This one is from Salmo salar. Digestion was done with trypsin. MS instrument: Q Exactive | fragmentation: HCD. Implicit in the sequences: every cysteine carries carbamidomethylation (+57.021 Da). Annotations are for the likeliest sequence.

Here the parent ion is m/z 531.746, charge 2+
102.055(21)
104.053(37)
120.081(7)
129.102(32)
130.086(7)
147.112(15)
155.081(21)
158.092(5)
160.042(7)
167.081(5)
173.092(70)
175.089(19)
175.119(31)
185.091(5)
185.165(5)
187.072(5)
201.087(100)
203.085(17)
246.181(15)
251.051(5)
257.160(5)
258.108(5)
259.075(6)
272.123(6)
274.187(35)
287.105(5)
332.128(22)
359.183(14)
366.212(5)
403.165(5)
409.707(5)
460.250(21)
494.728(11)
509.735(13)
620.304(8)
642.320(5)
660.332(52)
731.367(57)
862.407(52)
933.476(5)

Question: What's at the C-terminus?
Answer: Arginine, written R.

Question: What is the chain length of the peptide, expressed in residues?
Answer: 10 residues.

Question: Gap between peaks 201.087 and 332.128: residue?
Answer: For a gap of 131.041, the match is methionine (M), with residue mass 131.040.

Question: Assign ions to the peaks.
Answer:
102.055: immonium E
104.053: immonium M
158.092: y1-NH3
173.092: a2
175.089: int. MA-CO
175.119: y1
187.072: int. GE
201.087: b2
203.085: int. MA
257.160: y2-NH3
258.108: int. EAG
272.123: int. AEA
274.187: y2
332.128: b3
403.165: b4
460.250: y4
642.320: y6-H2O
660.332: y6
731.367: y7
862.407: y8

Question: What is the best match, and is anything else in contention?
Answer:
#1 AEMAEAGEVR, probability 0.99

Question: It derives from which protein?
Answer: Clusterin (LOC106607816, A0A1S3S8J7), residues 227 to 236.